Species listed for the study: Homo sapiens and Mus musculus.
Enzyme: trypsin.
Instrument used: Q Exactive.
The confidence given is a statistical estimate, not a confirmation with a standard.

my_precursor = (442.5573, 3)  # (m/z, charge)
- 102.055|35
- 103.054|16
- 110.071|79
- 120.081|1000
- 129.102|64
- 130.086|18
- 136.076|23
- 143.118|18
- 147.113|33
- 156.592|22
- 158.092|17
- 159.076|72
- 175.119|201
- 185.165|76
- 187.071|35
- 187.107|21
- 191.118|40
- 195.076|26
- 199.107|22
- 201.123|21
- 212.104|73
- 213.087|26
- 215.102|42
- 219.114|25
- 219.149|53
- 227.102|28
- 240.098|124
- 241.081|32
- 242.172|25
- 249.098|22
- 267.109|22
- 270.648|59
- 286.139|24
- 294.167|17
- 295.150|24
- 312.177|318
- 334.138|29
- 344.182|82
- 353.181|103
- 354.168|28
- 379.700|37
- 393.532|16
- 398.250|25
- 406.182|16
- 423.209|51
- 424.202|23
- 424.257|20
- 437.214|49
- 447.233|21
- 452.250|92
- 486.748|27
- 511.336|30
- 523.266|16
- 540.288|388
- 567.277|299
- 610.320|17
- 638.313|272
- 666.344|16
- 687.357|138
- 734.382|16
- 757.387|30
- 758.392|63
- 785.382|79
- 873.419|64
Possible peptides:
* [-17.0265]-QELVDAFVEHR, probability 0.90
Modified residues: cyclisation to pyroglutamate on the N-terminus | Calculated monoisotopic mass: 1324.6412 Da | Matched intensity: 65% | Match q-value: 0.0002 | Precursor neutral mass: 1324.650 Da
Fragment ions: 102.055 is Imm-E, 110.071 is Imm-H, 120.081 is Imm-F, 156.592 is y2++, 158.092 is y1-NH3, 159.076 is internal DA-CO, 175.119 is y1, 187.071 is internal DA, 187.107 is internal VD-CO, 191.118 is internal AF-CO, 213.087 is a2, 215.102 is internal VD, 219.114 is internal AF, 241.081 is b2, 249.098 is internal EH-H2O, 267.109 is internal EH, 270.648 is y4++, 286.139 is internal VDA, 294.167 is y2-H2O, 295.150 is y2-NH3, 312.177 is y2, 334.138 is internal DAF, 344.182 is y5++, 354.168 is b3, 379.700 is y6++, 423.209 is y3-H2O, 437.214 is y7++, 486.748 is y8++, 523.266 is y4-NH3, 540.288 is y4, 687.357 is y5, 758.392 is y6, 873.419 is y7